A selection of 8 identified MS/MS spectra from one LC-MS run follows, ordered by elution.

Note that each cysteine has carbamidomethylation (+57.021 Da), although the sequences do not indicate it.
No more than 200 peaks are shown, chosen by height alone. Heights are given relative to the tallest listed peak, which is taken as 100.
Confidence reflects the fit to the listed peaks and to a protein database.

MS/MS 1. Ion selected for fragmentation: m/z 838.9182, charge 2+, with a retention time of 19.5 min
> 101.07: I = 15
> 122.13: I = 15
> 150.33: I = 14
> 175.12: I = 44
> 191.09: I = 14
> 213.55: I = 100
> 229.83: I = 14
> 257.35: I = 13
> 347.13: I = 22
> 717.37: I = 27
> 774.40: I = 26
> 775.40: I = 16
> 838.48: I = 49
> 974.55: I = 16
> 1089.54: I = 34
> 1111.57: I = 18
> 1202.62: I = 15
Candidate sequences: {"M[Oxidation]AQQIDSLGPETSKR": "90%"}
From protein: Polyribonucleotide nucleotidyltransferase (pnp, P9WI57)
Protein positions: 392-406
Species: Mycobacterium tuberculosis
Neutral mass: 1675.822 Da
Peaks accounted for:
ion	m/z
y(1)	175.12
y(10)	1089.54
y(6)	717.37
y(7)	774.40
b(3)	347.13
y(11)	1202.62
a(2)	191.09

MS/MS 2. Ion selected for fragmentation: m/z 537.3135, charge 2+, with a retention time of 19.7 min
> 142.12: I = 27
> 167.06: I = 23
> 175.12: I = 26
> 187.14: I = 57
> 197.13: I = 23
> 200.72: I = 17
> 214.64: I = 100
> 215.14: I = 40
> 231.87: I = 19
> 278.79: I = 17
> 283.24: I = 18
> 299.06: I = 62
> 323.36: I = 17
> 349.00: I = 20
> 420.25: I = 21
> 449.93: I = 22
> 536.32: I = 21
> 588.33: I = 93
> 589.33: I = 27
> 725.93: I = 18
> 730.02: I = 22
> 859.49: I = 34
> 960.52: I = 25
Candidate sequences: {"ITGTIPASSVK": "90%"}
From protein: Putative phthiocerol dimycocerosate transporter LppX (lppX, P9WK65)
Protein positions: 173-183
Species: Mycobacterium tuberculosis
Neutral mass: 1072.612 Da
Peaks accounted for:
ion	m/z
y(6)	588.33
a(2)	187.14
b(2)	215.14
y(9)	859.49
b(2)-H2O	197.13
y(4)	420.25

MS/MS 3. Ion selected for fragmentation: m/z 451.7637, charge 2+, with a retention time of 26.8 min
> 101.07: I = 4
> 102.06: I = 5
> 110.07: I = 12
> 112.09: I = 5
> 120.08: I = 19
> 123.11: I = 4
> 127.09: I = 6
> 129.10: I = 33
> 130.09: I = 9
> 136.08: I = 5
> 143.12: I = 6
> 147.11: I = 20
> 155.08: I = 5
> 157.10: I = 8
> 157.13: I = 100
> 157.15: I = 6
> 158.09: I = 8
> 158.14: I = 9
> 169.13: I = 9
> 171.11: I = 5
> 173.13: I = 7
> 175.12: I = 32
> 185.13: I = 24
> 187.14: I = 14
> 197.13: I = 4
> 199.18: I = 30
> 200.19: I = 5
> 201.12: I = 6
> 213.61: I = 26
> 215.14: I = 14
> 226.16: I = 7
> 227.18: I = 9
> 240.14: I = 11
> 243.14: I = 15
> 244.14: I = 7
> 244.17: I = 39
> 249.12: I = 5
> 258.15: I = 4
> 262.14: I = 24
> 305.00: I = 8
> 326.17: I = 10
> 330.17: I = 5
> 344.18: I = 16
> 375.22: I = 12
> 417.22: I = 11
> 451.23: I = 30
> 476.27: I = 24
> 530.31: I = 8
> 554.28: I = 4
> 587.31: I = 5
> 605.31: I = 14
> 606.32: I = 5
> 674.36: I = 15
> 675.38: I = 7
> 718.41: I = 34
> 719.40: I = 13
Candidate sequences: {"AIIETLDK": "99%"}
Neutral mass: 901.513 Da
Peaks accounted for:
ion	m/z
a(2)	157.13
y(6)	718.41
y(1)-H2O	129.10
y(4)	476.27
y(2)	262.14
b(2)	185.13
y(1)	147.11
internal IET	344.18
y(5)	605.31
y(3)	375.22
internal IET-H2O	326.17
a(2)+i	158.14
y(1)-NH3	130.09
internal TLD	330.17
y(5)+i	606.32
y(5)-H2O	587.31
immonium E	102.06

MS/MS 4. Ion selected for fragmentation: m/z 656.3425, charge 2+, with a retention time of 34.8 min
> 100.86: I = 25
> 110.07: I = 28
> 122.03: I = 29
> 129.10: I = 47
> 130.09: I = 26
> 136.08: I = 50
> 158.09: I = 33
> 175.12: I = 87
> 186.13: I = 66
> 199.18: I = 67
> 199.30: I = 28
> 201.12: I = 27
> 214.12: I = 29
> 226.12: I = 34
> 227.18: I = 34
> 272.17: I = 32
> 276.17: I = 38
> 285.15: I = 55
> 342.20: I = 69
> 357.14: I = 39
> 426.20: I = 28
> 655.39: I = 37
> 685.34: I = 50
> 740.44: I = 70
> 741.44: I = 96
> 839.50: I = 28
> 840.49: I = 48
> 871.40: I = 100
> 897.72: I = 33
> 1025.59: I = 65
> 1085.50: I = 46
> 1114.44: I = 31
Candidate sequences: {"LLDVWTGTNHR": "99%"}
Neutral mass: 1310.670 Da
Peaks accounted for:
ion	m/z
y(7)	871.40
y(1)	175.12
b(3)	342.20
a(2)	199.18
y(6)	685.34
y(9)	1085.50
b(2)	227.18
y(1)-NH3	158.09
immonium H	110.07

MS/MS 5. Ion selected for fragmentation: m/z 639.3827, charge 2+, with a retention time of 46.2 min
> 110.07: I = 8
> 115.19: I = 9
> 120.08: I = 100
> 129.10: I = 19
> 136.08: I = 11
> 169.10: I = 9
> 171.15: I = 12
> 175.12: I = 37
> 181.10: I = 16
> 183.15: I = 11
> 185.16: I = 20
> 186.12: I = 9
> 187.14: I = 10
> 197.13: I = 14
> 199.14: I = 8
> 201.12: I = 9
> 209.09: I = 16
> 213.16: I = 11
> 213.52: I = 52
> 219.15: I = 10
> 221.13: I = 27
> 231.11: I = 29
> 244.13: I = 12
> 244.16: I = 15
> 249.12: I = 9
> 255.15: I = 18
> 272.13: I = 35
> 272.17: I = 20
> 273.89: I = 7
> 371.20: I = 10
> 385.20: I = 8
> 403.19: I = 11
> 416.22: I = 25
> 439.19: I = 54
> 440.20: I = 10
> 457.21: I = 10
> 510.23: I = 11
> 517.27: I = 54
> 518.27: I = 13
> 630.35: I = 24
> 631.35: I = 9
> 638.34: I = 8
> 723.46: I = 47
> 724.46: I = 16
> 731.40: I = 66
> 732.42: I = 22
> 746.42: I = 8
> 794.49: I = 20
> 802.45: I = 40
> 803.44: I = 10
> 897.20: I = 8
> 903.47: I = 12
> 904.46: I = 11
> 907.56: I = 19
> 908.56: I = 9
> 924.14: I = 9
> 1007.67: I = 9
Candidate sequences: {"DGVVLAPALAPVR": "85%"}
From protein: Phenolphthiocerol/phthiocerol polyketide synthase subunit A (ppsA, P9WQE7)
Protein positions: 1465-1477
Species: Mycobacterium tuberculosis
Neutral mass: 1276.751 Da
Peaks accounted for:
ion	m/z
y(7)	723.46
y(1)	175.12
b(3)	272.13
y(8)	794.49
y(9)	907.56
y(7)+i	724.46
a(3)	244.13
b(4)	371.20
y(9)+i	908.56

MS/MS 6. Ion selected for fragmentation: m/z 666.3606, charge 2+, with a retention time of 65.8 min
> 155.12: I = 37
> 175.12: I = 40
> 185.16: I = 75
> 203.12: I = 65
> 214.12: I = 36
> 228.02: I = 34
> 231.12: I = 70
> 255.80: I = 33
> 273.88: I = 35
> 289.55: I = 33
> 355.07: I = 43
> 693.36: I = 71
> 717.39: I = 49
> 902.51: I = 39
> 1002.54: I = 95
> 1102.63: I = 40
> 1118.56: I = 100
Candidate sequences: {"VMVADVWVGSIR": "90%"}
From protein: Possible Mce-family lipoprotein LprK (Mce-family lipoprotein Mce1E) (lprK, O07417)
Protein positions: 70-81
Species: Mycobacterium tuberculosis
Neutral mass: 1330.707 Da
Peaks accounted for:
ion	m/z
y(9)	1002.54
b(2)	231.12
a(2)	203.12
y(6)	717.39
y(1)	175.12

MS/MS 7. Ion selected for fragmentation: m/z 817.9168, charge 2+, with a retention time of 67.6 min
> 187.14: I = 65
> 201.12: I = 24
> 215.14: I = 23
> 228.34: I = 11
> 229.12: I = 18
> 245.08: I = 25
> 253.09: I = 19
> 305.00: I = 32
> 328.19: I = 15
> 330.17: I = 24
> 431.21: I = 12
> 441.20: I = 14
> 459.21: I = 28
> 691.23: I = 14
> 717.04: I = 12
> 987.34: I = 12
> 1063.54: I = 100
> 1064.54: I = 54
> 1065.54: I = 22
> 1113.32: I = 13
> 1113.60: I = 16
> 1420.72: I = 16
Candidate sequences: {"TIDEIPELYESAVR": "90%"}
From protein: Biotin-dependent acyl-coenzyme A carboxylase alpha3 subunit (accA3, P96890)
Protein positions: 183-196
Species: Mycobacterium tuberculosis
Neutral mass: 1633.819 Da
Peaks accounted for:
ion	m/z
y(9)	1063.54
a(2)	187.14
y(9)+i	1064.54
b(4)	459.21
b(3)	330.17
internal ID-CO	201.12
b(2)	215.14
y(9)+2i	1065.54
internal ID	229.12
y(12)	1420.72
b(4)-H2O	441.20

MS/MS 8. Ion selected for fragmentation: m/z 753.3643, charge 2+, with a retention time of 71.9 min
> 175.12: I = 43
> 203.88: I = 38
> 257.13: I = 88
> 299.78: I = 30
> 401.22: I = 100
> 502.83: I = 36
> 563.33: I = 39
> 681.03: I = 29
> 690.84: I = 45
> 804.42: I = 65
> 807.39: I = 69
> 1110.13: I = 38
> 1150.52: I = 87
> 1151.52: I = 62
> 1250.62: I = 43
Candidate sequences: {"AGQVDEVEDQLFR": "90%"}
From protein: ATP synthase subunit b-delta (atpFH, P9WPV3)
Protein positions: 286-298
Species: Mycobacterium tuberculosis
Neutral mass: 1504.714 Da
Peaks accounted for:
ion	m/z
b(3)	257.13
y(9)	1150.52
y(6)	807.39
y(9)+i	1151.52
y(1)	175.12
y(4)	563.33

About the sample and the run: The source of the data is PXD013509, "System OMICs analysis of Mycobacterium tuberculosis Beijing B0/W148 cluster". In terms of species, the sample is from Mycobacterium tuberculosis. Sample conditions: material: cells; medium: Middlebrook 7H9 with OADC; extract: whole-cell lysate, in-gel trypsin digest. Proteolysis: trypsin. Spectra were acquired on Q Exactive.